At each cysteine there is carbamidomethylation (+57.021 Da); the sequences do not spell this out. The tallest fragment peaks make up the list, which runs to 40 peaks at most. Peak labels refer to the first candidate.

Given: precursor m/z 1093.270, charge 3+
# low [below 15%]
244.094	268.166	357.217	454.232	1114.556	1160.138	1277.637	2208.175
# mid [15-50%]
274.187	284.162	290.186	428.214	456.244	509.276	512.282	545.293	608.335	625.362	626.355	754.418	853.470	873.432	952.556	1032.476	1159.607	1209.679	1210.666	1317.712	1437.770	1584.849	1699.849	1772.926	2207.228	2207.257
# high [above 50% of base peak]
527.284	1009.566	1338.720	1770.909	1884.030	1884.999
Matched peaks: 512.28 y4, 625.36 y5, 754.42 y6, 853.47 y7, 952.56 y8, 1009.57 y9, 1209.68 y11, 1338.72 y12, 1437.77 y13, 1584.85 y14, 1770.91 y16, 1884.03 y17, 2207.23 y20, 1317.71 y24^2, 545.29 b6, 357.22 y3-H2O, 608.34 y5-NH3, 284.16 b3-H2O, 456.24 b5-H2O, 527.28 b6-H2O, 626.36 b7-H2O, 244.09 internal DQ, 428.21 internal ALDQ
First choice: STLATAVALDQPLILADFVESLGVVEIHEVK
Confidence: confident, 99%
Mods: none
Theoretical neutral mass: 3276.7857 Da
Intensity explained: 66%
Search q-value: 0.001
Protein match: Titin isoform X1 (ttn.2, A0AC58GHF7)
Protein's organism: Danio rerio
Residues the ladder does not order: S1-A6, A8-Q11, P12-I14, A16-D17, S21-L22, H28-K31

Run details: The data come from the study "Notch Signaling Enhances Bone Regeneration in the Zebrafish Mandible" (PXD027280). Sample origin: Danio rerio. Experimental condition: material: regenerating mandible tissue. Proteolysis was carried out with trypsin. Acquisition instrument: Q Exactive HF. Fragment peaks have been charge-reduced to 1+ wherever their charge could be determined.